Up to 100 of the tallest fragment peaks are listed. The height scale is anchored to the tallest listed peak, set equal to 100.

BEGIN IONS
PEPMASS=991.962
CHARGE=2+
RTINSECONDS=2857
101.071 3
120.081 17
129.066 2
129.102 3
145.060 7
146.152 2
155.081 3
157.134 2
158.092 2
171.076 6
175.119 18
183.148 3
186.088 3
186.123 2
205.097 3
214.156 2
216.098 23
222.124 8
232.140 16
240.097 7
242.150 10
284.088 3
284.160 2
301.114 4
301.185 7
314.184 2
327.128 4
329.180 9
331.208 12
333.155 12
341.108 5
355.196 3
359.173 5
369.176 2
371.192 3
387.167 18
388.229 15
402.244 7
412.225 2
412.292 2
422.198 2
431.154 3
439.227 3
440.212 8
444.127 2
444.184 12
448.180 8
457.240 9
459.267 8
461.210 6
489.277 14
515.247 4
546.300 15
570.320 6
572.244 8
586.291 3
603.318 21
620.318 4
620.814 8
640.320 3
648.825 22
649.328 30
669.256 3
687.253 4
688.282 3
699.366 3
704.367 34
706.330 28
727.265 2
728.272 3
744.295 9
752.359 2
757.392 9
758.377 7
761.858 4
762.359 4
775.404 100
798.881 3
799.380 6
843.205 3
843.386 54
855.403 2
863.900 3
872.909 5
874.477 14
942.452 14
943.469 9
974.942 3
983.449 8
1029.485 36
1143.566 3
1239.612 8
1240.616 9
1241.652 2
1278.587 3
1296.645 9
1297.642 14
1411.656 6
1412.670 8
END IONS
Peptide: (pyro)-EQFGQDGPISVHC(cam)SAGVGR
Certainty: moderate, 75%
Assigned peaks:
imm Q 101.07
imm F 120.08
internal AG 129.07
internal GP 155.08
y1-NH3 158.09
y1 175.12
internal GQ 186.09
internal FG 205.10
internal SAG 216.10
y2 232.14
b2 240.10
internal GQD 301.11
y3-NH3 314.18
y3 331.21
internal QFG 333.16
internal GPIS 355.20
a3 359.17
b3 387.17
y4 388.23
b4 444.18
internal FGQD 448.18
y5 459.27
internal QFGQ 461.21
y10++ 515.25
y6 546.30
b5 572.24
y12++ 620.32
y13-NH3++ 640.32
y13++ 648.83
y13++ isotope 649.33
b6-H2O 669.26
y7 706.33
b7-NH3 727.27
b7 744.30
y15-NH3++ 761.86
y15-NH3++ isotope 762.36
y16++ 798.88
y16++ isotope 799.38
y8 843.39
y17-NH3++ 863.90
y9 942.45
precursor-NH3++ 983.45
y10 1029.49
y12 1239.61
y12 isotope 1240.62
y13 1296.65
y13 isotope 1297.64
y14 1411.66
y14 isotope 1412.67

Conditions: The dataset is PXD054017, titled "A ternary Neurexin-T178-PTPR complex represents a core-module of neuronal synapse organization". The study's record names Mus musculus and Rattus norvegicus. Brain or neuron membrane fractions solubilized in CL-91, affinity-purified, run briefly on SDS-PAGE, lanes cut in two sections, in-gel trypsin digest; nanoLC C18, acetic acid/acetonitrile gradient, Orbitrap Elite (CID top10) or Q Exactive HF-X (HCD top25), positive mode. The enzyme used for digestion was trypsin.